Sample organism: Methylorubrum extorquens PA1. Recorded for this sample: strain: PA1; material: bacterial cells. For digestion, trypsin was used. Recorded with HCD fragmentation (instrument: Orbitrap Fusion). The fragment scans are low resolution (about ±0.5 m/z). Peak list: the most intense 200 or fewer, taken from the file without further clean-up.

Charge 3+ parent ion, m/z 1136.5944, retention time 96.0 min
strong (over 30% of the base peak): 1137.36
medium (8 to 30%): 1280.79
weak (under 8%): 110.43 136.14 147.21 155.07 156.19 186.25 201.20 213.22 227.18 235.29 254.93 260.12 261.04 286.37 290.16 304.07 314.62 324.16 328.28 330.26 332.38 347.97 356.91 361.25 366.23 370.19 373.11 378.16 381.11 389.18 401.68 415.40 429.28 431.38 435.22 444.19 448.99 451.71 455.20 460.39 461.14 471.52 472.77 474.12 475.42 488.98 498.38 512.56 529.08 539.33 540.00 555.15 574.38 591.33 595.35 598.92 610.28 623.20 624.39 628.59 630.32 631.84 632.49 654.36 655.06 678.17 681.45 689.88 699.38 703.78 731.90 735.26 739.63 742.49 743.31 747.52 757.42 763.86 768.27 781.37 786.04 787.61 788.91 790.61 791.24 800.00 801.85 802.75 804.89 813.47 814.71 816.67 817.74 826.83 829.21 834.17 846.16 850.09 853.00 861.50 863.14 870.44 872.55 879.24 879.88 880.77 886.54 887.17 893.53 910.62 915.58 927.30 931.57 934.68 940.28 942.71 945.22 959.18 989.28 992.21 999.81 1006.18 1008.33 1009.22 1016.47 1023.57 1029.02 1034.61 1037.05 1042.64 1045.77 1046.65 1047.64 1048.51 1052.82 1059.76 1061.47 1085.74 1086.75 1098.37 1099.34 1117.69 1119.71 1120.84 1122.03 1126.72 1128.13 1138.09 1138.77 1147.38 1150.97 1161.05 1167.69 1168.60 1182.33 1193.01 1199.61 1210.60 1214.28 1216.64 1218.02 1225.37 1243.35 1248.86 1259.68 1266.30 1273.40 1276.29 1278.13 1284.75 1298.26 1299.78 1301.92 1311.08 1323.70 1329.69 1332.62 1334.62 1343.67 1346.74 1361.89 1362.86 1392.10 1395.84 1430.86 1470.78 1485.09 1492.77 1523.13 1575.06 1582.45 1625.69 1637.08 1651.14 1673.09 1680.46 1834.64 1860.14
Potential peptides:
1. SRFALGALPEGDFPDLAAGELPHSFAIPAAELK [99%]
Monoisotopic mass: 3406.7561 Da | Bond coverage: 16 of 32 | Observed mass: 3406.761 Da | Order not fixed by the main ion series: S1-G6, A7-L8, P9-E10, G11-F13, P14-D15, L16-A17, A18-G19, P22-H23, F25-A26, P28-A29, A30-E31
Labelled peaks: 147.21 (y1); 227.18 (b2-17); 460.39 (y4); 628.59 (y6); 632.49 (b6); 787.61 (b15^2+); 816.67 (b8); 817.74 (b8 iso1); 879.88 (b17^2+); 942.71 (y9-17); 1008.33 (b20^2+); 1042.64 (b10); 1046.65 (y10); 1225.37 (b24^2+); 1280.79 (y12); 1334.62 (b26^2+); 1361.89 (b13); 1362.86 (b13 iso1); 1523.13 (y14); 1575.06 (b31^2+); 1651.14 (y16)